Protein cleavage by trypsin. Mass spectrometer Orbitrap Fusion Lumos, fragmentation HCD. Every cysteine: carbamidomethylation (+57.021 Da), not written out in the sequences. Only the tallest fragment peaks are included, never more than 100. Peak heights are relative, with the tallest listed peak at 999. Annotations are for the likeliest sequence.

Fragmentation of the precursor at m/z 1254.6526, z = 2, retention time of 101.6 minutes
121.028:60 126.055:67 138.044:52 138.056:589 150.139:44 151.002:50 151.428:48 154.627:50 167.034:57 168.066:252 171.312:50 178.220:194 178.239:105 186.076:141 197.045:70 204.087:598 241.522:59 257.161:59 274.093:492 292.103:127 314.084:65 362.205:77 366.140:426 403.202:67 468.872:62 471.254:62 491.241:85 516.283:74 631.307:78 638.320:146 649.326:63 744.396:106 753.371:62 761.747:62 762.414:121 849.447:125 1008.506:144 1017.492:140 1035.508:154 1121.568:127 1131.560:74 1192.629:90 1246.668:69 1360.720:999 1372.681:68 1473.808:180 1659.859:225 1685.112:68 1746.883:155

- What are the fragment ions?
  257.161 = y2-H2O, 362.205 = y3, 403.202 = b4-H2O, 491.241 = y4, 516.283 = b5-H2O, 631.307 = b6-H2O, 638.320 = y5, 649.326 = b6, 744.396 = b7-H2O, 762.414 = b7, 849.447 = b8, 1008.506 = y8, 1017.492 = b10-H2O, 1035.508 = b10, 1192.629 = y10, 1360.720 = y12, 1473.808 = y13, 1659.859 = y15, 1746.883 = y16

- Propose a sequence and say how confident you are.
  GVYTLDLSGELPAALEQIFESQK
ID confidence: 99%
Runners-up: none

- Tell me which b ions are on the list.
  b6, b7, b8 and b10.

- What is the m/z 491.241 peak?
  The m/z 491.241 peak is y4, meaning the last 4 residues (ESQK), charge 1+.